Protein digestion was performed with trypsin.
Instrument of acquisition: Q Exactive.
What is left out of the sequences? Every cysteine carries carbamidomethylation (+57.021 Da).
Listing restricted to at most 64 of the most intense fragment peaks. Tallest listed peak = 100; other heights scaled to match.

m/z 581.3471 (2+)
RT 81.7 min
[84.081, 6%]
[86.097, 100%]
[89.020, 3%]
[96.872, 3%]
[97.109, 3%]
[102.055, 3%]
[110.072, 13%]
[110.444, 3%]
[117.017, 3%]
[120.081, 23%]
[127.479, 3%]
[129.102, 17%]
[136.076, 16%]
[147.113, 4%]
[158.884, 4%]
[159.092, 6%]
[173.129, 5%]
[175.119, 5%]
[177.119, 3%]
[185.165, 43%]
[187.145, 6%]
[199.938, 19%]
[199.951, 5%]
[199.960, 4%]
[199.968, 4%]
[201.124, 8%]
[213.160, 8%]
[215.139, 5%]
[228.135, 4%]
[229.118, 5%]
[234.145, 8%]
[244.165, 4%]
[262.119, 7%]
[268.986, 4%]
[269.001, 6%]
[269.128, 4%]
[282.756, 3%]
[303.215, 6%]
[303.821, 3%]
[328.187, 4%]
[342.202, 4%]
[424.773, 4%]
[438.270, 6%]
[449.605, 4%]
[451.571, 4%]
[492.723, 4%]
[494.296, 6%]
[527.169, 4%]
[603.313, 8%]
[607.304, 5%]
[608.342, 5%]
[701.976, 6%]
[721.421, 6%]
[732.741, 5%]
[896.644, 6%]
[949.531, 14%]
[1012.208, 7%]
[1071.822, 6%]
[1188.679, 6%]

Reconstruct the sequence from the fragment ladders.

For precursor m/z 581.3471 and charge 2+: neutral mass 1160.680 Da.

Take water plus a proton (19.018) as the start and read the y series from the C-terminus:
y1 147.113: +128.095 = K
y2 234.145: +87.032 = S
y4 494.296: +260.151 = a gap that fits F + L/I (order open)
y5 608.342: +114.046 = N
y6 721.421: +113.079 = L/I
y8 949.531: +228.110 = a gap that fits D + L/I, or E + V, or M + P (order open)
Delta mass, final y ion to intact peptide (MH+): 212.16 = a gap that fits L/I + V (order open)

b ions in order from the N-terminus, measured from a proton (1.007):
b2 213.160: +212.153 = a gap that fits L/I + V (order open)
b3 328.187: +115.027 = D

b 328.187 plus y 721.421 differs from the neutral mass plus two protons by 113.09 = L/I

From these steps alone: [212.153 Da]DLLN[260.151 Da]SK. L is written for L/I.

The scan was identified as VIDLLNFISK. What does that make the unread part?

212.153: VI, 212.152 by calculation
260.151: FI, 260.152 by calculation
Its calculated mass is 1160.681 Da, and the precursor gives 1160.680.

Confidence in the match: very strong, 99%
Identified fragments:
| m/z | ion |
|---|---|
| 147.113 | y1 +K |
| 234.145 | y2 +S |
| 494.296 | y4 +FI |
| 608.342 | y5 +N |
| 721.421 | y6 +L |
| 949.531 | y8 +DL |
| 213.160 | b2 +VI |
| 328.187 | b3 +D |
| 129.102 | y1-18 |
| 185.165 | a2 |
| 173.129 | internal IS-28 |
| 201.124 | internal IS |
| 228.135 | internal LN |
| 229.118 | internal ID |
| 262.119 | internal NF |
| 342.202 | internal IDL |
| 84.081 | K-17 immonium |
| 86.097 | L/I immonium |
| 120.081 | F immonium |